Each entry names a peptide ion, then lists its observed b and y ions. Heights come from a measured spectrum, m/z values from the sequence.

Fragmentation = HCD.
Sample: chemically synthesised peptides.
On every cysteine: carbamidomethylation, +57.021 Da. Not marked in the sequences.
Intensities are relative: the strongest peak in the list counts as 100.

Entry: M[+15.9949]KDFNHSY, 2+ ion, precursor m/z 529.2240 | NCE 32
* 182.081 (rel. int. 60) = y1+
* 269.113 (rel. int. 71) = y2+
* 276.138 (rel. int. 26) = b2+
* 391.165 (rel. int. 29) = b3+
* 395.171 (rel. int. 68) = b6++
* 406.172 (rel. int. 34) = y3+
* 438.687 (rel. int. 71) = b7++
* 455.706 (rel. int. 13) = y7++
* 520.215 (rel. int. 54) = y4+
* 538.233 (rel. int. 7) = b4+
* 652.276 (rel. int. 39) = b5+
* 667.283 (rel. int. 29) = y5+
* 782.310 (rel. int. 100) = y6+
* 789.335 (rel. int. 19) = b6+
* 876.367 (rel. int. 9) = b7+
* 910.405 (rel. int. 24) = y7+

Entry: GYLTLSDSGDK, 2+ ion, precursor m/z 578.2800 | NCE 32
* 147.113 (rel. int. 6) = y1+
* 221.092 (rel. int. 51) = b2+
* 262.140 (rel. int. 4) = y2+
* 319.161 (rel. int. 8) = y3+
* 334.176 (rel. int. 13) = b3+
* 406.193 (rel. int. 30) = y4+
* 435.224 (rel. int. 9) = b4+
* 468.238 (rel. int. 1) = y9++
* 521.220 (rel. int. 14) = y5+
* 608.252 (rel. int. 59) = y6+
* 721.336 (rel. int. 57) = y7+
* 822.384 (rel. int. 100) = y8+
* 935.468 (rel. int. 37) = y9+

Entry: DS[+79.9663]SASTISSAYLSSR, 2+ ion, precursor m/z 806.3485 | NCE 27
* 175.119 (rel. int. 8) = y1+
* 262.151 (rel. int. 4) = y2+
* 349.183 (rel. int. 14) = y3+
* 370.065 (rel. int. 3) = b3+
* 441.102 (rel. int. 9) = b4+
* 462.267 (rel. int. 10) = y4+
* 625.330 (rel. int. 14) = y5+
* 696.367 (rel. int. 14) = y6+
* 783.400 (rel. int. 22) = y7+
* 870.432 (rel. int. 100) = y8+
* 983.516 (rel. int. 32) = y9+
* 1084.563 (rel. int. 23) = y10+
* 1171.595 (rel. int. 28) = y11+
* 1242.632 (rel. int. 7) = y12+

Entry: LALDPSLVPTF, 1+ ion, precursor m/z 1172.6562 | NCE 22
* 364.187 (rel. int. 3) = y3+
* 463.255 (rel. int. 2) = y4+
* 597.324 (rel. int. 2) = b6+
* 710.408 (rel. int. 9) = b7+
* 760.424 (rel. int. 8) = y7+
* 809.477 (rel. int. 100) = b8+
* 1007.577 (rel. int. 2) = b10+

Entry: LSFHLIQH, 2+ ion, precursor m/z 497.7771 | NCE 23
* 156.077 (rel. int. 100) = y1+
* 201.123 (rel. int. 11) = b2+
* 284.135 (rel. int. 10) = y2+
* 324.185 (rel. int. 18) = y5++
* 397.219 (rel. int. 16) = y3+
* 397.719 (rel. int. 62) = y6++
* 441.235 (rel. int. 49) = y7++
* 485.251 (rel. int. 20) = b4+
* 510.303 (rel. int. 26) = y4+
* 598.335 (rel. int. 21) = b5+
* 647.362 (rel. int. 27) = y5+
* 711.419 (rel. int. 18) = b6+
* 794.431 (rel. int. 19) = y6+
* 839.477 (rel. int. 58) = b7+
* 881.463 (rel. int. 9) = y7+